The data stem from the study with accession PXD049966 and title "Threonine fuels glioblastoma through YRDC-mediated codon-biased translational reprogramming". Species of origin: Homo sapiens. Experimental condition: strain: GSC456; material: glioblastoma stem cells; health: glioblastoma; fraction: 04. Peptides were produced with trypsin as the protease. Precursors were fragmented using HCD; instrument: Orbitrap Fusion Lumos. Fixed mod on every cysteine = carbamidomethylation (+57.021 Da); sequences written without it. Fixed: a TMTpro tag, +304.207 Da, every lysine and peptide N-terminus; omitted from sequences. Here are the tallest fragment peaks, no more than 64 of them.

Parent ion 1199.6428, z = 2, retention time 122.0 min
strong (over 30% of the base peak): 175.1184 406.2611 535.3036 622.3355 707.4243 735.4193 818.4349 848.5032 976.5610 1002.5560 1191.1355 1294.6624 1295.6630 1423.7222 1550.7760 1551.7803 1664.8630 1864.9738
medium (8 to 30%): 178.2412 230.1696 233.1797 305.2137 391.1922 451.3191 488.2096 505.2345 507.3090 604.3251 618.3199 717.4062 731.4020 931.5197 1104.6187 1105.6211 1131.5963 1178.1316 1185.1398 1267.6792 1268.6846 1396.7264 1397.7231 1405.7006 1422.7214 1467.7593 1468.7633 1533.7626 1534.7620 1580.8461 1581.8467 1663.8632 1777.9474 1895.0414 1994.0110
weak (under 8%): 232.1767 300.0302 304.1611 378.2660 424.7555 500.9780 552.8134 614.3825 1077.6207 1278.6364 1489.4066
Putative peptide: TESLIQQYEAISLLNSER
Assignment confidence: firm
Molecular formula: C98[13C]7H173N25[15N]2O36
Calculated monoisotopic mass: 2397.2712 Da
Error: -0.1 ppm
Backbone bonds with an ion: 17 of 17
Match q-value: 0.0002
From protein: Microtubule-actin cross-linking factor 1, isoforms 6/7 (MACF1, O94854)
Taxon: Homo sapiens
Ion assignments: 175.1184 is y1, 304.1611 is y2, 391.1922 is y3, 505.2345 is y4, 618.3199 is y5, 731.4020 is y6, 818.4349 is y7, 931.5197 is y8, 1002.5560 is y9, 1131.5963 is y10, 1294.6624 is y11, 1422.7214 is y12, 1550.7760 is y13, 1663.8632 is y14, 406.2611 is b1, 535.3036 is b2, 622.3355 is b3, 735.4193 is b4, 848.5032 is b5, 976.5610 is b6, 1104.6187 is b7, 1267.6792 is b8, 1396.7264 is b9, 1467.7593 is b10, 1580.8461 is b11, 488.2096 is y4-NH3, 1405.7006 is y12-NH3, 1533.7626 is y13-NH3, 604.3251 is b3-H2O, 717.4062 is b4-H2O, 378.2660 is a1, 507.3090 is a2, 707.4243 is a4, 1191.1355 is precursor-NH3²⁺, 305.2137 is tag ion, 1105.6211 is b7 iso1, 1268.6846 is b8 iso1, 1295.6630 is y11 iso1, 1397.7231 is b9 iso1, 1468.7633 is b10 iso1, 1534.7620 is y13-NH3 iso1, 1581.8467 is b11 iso1